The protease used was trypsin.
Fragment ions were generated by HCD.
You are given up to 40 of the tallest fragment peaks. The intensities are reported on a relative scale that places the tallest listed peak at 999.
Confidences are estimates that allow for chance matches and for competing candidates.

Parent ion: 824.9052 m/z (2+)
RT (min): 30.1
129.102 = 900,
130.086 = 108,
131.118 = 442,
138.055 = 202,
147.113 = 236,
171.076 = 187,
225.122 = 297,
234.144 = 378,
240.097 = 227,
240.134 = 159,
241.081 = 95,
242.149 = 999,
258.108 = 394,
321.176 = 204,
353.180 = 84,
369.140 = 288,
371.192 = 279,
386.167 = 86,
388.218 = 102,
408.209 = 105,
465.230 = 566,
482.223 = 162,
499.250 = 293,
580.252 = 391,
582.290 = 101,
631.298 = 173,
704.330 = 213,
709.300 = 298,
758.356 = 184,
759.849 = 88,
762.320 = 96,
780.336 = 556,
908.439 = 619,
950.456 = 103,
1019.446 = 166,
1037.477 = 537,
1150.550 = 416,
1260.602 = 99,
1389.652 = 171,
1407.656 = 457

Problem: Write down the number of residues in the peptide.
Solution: A total of 15 residues.

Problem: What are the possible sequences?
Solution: LQEQLEKAEDGSSSK - high, 99%

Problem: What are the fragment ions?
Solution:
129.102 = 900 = y1-H2O,
130.086 = 108 = y1-NH3,
131.118 = 442 = ?,
138.055 = 202 = ?,
147.113 = 236 = y1,
171.076 = 187 = ?,
225.122 = 297 = b2-NH3,
234.144 = 378 = y2,
240.097 = 227 = int. QE-H2O,
240.134 = 159 = ?,
241.081 = 95 = ?,
242.149 = 999 = b2,
258.108 = 394 = int. QE,
321.176 = 204 = y3,
353.180 = 84 = b3-H2O,
369.140 = 288 = ?,
371.192 = 279 = b3,
386.167 = 86 = int. QEQ,
388.218 = 102 = ?,
408.209 = 105 = y4,
465.230 = 566 = y5,
482.223 = 162 = b4-NH3,
499.250 = 293 = b4,
580.252 = 391 = y6,
582.290 = 101 = ?,
631.298 = 173 = y12-NH3++,
704.330 = 213 = y13++,
709.300 = 298 = y7,
758.356 = 184 = ?,
759.849 = 88 = y14-NH3++,
762.320 = 96 = y8-H2O,
780.336 = 556 = y8,
908.439 = 619 = ?,
950.456 = 103 = ?,
1019.446 = 166 = ?,
1037.477 = 537 = y10,
1150.550 = 416 = y11,
1260.602 = 99 = y12-H2O,
1389.652 = 171 = y13-H2O,
1407.656 = 457 = y13

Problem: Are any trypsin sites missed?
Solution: 1 missed, following K7.

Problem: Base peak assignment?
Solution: m/z 242.149 represents b2, namely the first 2 residues (LQ), charge 1+.